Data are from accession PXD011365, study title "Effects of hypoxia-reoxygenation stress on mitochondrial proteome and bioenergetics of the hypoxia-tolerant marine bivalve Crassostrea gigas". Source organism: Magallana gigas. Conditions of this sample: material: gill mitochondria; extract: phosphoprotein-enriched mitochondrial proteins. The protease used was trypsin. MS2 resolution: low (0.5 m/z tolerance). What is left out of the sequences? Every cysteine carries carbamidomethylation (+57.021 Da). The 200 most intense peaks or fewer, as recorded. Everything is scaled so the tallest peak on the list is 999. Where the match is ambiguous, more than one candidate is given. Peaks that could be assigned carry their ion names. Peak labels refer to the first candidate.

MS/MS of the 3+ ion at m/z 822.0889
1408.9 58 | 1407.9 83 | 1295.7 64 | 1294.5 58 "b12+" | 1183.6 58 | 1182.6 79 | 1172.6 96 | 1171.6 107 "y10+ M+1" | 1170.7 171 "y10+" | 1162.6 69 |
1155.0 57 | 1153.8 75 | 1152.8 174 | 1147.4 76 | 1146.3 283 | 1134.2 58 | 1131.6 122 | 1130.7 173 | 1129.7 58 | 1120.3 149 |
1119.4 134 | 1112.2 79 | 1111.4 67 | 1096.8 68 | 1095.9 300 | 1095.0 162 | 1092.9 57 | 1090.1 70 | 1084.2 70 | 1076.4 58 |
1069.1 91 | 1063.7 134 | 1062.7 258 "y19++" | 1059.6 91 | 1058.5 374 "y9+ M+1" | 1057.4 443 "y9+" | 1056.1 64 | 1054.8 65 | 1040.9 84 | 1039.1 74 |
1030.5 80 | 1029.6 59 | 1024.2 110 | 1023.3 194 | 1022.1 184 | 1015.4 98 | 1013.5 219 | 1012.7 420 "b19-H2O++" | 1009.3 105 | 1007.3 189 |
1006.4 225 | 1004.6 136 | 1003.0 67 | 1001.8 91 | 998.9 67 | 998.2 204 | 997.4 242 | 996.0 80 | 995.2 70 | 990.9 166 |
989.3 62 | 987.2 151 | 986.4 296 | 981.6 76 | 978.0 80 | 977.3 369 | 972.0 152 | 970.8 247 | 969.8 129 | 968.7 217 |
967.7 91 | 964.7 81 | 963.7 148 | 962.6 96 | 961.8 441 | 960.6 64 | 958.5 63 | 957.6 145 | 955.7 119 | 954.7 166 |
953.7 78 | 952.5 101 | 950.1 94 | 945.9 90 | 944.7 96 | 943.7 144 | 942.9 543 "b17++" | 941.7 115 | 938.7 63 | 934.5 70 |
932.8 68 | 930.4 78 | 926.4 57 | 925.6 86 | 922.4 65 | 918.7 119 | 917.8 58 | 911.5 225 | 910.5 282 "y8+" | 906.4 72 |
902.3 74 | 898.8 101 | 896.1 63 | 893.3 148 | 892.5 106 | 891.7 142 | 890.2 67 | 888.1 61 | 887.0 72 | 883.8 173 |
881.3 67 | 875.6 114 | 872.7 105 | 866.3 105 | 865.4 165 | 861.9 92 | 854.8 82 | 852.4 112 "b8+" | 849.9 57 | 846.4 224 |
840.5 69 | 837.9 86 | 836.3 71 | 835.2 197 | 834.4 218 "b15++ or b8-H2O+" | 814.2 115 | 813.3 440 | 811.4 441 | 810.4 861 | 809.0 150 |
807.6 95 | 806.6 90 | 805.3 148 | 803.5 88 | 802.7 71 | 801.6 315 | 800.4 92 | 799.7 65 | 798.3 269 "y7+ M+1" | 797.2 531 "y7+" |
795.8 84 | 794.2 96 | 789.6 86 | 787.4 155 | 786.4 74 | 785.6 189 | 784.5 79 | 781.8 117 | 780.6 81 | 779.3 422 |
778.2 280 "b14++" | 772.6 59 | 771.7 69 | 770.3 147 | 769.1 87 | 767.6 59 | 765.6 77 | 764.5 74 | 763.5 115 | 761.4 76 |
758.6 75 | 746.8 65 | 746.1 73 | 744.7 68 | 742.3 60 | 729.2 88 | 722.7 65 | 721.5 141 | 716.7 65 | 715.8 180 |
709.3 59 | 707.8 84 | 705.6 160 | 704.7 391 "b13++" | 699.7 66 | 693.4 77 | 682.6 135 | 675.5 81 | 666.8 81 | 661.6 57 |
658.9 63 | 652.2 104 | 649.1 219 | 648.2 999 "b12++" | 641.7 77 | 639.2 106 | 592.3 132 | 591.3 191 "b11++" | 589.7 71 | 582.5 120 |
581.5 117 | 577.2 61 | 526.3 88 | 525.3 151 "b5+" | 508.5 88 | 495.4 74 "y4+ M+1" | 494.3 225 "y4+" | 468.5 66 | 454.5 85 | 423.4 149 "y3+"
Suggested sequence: NPEIAPVMTNNLLFIDTSAFTR
Estimated probability: 0.99
Modified residues: none
Monoisotopic mass: 2463.2468 Da
Explained intensity: 23%
Bond coverage: 11 of 21
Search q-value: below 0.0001
Observed mass: 2463.245 Da
Residues the ladder does not order: N1-E3, I4-A5, P6-M8, T9-N11, D16-T17, F20-R22